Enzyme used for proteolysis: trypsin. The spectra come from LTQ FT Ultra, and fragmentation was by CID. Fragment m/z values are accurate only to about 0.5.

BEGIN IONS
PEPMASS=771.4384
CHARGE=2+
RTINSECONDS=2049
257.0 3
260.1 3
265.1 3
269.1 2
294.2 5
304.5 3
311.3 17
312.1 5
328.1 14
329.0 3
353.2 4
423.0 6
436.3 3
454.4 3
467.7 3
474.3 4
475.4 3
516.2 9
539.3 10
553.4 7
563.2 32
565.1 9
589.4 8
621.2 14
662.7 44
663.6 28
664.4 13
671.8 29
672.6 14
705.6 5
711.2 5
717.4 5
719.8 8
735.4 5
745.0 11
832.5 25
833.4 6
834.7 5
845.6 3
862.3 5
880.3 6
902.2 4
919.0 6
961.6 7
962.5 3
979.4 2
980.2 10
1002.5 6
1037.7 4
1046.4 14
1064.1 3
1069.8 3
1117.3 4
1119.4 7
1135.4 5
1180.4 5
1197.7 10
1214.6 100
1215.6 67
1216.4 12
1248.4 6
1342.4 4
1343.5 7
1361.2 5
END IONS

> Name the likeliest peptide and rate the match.
AQQPDGLAVVGVFLK
Confidence in the match: confident
Alternative assignments: n/a

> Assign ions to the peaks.
ion	m/z
y2	260.1
y5	563.2
y8	832.5
y10	1002.5
y12	1214.6
y13++	671.8
b3	328.1
b9	880.3
b10	979.4
b12	1135.4
y12-NH3	1197.7
b9-H2O	862.3
b10-H2O	961.6
y13-H2O++ or y6	662.7
y8 iso1	833.4
y12 iso1	1215.6